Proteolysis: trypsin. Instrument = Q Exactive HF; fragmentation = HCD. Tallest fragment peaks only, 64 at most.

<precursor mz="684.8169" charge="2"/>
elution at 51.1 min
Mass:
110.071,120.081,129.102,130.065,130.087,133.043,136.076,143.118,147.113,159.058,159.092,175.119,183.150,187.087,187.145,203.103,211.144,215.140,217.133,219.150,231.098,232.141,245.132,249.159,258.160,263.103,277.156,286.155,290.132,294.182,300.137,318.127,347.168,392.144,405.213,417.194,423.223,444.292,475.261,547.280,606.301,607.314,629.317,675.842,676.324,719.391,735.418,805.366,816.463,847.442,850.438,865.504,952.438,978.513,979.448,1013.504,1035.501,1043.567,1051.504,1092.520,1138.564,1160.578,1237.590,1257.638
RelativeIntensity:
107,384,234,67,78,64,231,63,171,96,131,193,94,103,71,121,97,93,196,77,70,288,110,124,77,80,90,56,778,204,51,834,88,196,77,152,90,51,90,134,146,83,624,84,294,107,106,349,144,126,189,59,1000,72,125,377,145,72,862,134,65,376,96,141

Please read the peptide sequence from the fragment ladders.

Precursor m/z 684.8169 at 2+ works out to 1367.619 Da neutral mass.

y-ion ladder, read starting at the C-terminus, from H2O plus a proton (19.018):
y1 175.119: +156.101 = R
y2 232.141: +57.022 = G
y3 347.168: +115.027 = D
y5 547.280: +200.112 = possibly L/I + S, or T + V (order not shown)
y6 676.324: +129.044 = E
y7 805.366: +129.042 = E
y8 952.438: +147.072 = F
y9 1051.504: +99.066 = V
y10 1237.590: +186.086 = W
The last y ion falls 131.04 short of MH+, which corresponds to M

b ions, from the N-terminus, starting at a proton (1.007):
b2 318.127: +317.120 = possibly M + W (order not shown)
b3 417.194: +99.067 = V

Sequence with mass gaps: MWVFEE[200.112 Da]DGR.

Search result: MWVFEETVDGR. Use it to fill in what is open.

TV accounts for the 200.112 gap (calc. 200.116).
Calculated mass 1367.618 Da; observed 1367.619 Da.

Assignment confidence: 99%
Assignments: 120.081: imm(F) | 159.092: imm(W) | 175.119: y1 | 203.103: internal ET-28 | 231.098: internal ET | 232.141: y2 | 258.160: internal WV-28 | 286.155: internal WV | 290.132: a2 | 318.127: b2 | 347.168: y3 | 417.194: b3 | 547.280: y5 | 676.324: y6 | 805.366: y7 | 952.438: y8 | 1051.504: y9 | 1237.590: y10